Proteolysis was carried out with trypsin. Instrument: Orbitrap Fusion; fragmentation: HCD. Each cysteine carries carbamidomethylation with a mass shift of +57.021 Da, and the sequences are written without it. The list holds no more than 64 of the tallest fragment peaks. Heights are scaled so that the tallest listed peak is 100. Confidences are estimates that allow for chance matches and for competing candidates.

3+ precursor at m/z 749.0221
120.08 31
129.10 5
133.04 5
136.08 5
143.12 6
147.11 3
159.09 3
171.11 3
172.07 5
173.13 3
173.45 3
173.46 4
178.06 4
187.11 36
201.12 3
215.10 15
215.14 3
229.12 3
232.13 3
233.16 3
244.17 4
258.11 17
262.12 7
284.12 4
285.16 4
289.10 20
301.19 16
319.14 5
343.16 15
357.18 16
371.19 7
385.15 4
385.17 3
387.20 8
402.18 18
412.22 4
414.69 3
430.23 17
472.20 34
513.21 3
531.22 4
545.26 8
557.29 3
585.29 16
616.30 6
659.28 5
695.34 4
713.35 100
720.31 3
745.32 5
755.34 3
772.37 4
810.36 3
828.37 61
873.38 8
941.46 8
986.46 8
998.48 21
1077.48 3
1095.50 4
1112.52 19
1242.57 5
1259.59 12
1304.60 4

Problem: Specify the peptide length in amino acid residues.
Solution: Length: 20 residues.

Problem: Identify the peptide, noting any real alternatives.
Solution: DVQEICQIFNGIDPADEGPK (confident, 99%)

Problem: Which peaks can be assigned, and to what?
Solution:
m/z 147.11: y1+
m/z 244.17: y2+
m/z 301.19: y3+
m/z 430.23: y4+
m/z 545.26: y5+
m/z 616.30: y6+
m/z 713.35: y7+
m/z 357.18: y7++
m/z 828.37: y8+
m/z 414.69: y8++
m/z 941.46: y9+
m/z 998.48: y10+
m/z 1112.52: y11+
m/z 1259.59: y12+
m/z 215.10: b2+
m/z 343.16: b3+
m/z 472.20: b4+
m/z 585.29: b5+
m/z 745.32: b6+
m/z 873.38: b7+
m/z 986.46: b8+
m/z 1304.60: b11+
m/z 129.10: y1-H2O+
m/z 412.22: y4-H2O+
m/z 695.34: y7-H2O+
m/z 810.36: y8-H2O+
m/z 1095.50: y11-NH3+
m/z 1242.57: y12-NH3+
m/z 187.11: a2+
m/z 557.29: a5+
m/z 143.12: int(GI-CO)
m/z 171.11: int(GI)
m/z 172.07: int(NG)
m/z 201.12: int(ID-CO)
m/z 229.12: int(ID)
m/z 258.11: int(QE)
m/z 262.12: int(FN)
m/z 284.12: int(DPA)
m/z 285.16: int(NGI)
m/z 289.10: int(CQ)
m/z 319.14: int(FNG)
m/z 371.19: int(QEI)
m/z 402.18: int(ICQ)
m/z 531.22: int(QEIC)
m/z 120.08: imm F
m/z 133.04: imm C(cam)